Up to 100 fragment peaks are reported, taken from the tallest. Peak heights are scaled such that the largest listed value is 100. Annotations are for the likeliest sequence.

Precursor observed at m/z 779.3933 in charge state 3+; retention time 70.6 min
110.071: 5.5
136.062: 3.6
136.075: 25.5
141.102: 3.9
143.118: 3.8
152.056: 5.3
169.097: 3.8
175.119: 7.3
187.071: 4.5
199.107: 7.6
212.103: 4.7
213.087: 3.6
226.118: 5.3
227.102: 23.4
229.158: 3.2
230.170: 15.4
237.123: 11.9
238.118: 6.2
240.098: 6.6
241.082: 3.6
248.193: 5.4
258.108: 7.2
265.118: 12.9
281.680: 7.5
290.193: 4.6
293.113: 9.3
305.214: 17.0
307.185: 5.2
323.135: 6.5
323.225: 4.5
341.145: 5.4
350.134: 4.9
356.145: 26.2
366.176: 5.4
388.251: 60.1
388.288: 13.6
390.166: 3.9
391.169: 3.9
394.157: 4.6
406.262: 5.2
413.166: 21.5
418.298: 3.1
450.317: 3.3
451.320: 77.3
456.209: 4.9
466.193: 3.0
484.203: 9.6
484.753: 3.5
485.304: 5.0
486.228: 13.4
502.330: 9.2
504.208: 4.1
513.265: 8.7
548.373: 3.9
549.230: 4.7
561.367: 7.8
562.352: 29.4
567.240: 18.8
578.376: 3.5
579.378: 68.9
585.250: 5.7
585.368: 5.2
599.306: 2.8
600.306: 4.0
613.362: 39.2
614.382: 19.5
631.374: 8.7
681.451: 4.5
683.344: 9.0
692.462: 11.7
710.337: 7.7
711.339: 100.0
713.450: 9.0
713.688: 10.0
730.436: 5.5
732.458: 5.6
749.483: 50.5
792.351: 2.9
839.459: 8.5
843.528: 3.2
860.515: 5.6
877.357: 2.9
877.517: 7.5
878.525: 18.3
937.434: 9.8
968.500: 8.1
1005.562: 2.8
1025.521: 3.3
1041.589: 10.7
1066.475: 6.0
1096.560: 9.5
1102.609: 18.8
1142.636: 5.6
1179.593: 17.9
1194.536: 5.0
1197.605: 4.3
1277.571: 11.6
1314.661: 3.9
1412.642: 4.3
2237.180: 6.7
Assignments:
Imm-Y 136.075
internal-EG 187.071
internal-PE-CO 199.107
internal-PQ 226.118
internal-PE 227.102
internal-TY-CO 237.123
internal-EGA-H2O 240.098
internal-EGA 258.108
internal-TY 265.118
y2-NH3^2+ 281.680
y2^2+ 290.193
internal-YE 293.113
tag ion 305.214
internal-YEG 350.134
internal-PEE 356.145
internal-PEEG 413.166
y1 451.320
internal-QPEE 484.203
b2-H3PO4 485.304
b1 486.228
y2-H2O 561.367
y2-NH3 562.352
y2 579.378
internal-PEEGAT 585.250
b3-H3PO4 613.362
a3 683.344
y3 692.462
b3 711.339
y4-NH3 732.458
y4 749.483
b5-H3PO4 839.459
y5-H2O 860.515
y5 878.525
b5 937.434
b6-H3PO4 968.500
b7-H3PO4 1025.521
y6 1041.589
b6 1066.475
b8-H3PO4 1096.560
y7 1142.636
b8 1194.536
b9-H3PO4 1197.605
b9-H2O 1277.571
Likeliest peptide: [TMTpro]-T[Phospho]PQPEEGATYEGIQK[TMTpro]
Estimated confidence: 99%
PTMs: a TMTpro tag on the N-terminus, phosphorylation on T1 and a TMTpro tag on K15 | Formula: C87[13C]14H161N20[15N]4O36P | Precursor mass error: -0.6 ppm | Matched intensity: 64% | Bond coverage: 11 of 14 | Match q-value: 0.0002 | From protein: Mitochondrial 10-formyltetrahydrofolate dehydrogenase (Aldh1l2, Q8K009) | Position in protein: 213-227 | Protein's organism: Mus musculus | Precursor neutral mass: 2335.158 Da

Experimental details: This one is from Mus musculus. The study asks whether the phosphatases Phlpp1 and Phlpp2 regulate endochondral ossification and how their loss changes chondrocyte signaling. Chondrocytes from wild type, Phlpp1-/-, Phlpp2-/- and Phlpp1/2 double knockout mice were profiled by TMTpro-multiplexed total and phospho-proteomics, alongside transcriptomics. Sample conditions: material: chondrocytes; extract: phosphopeptide enriched (Fe-NTA); fraction: 10. Enzyme used for proteolysis: trypsin. Mass spectrometer: Orbitrap Fusion Lumos.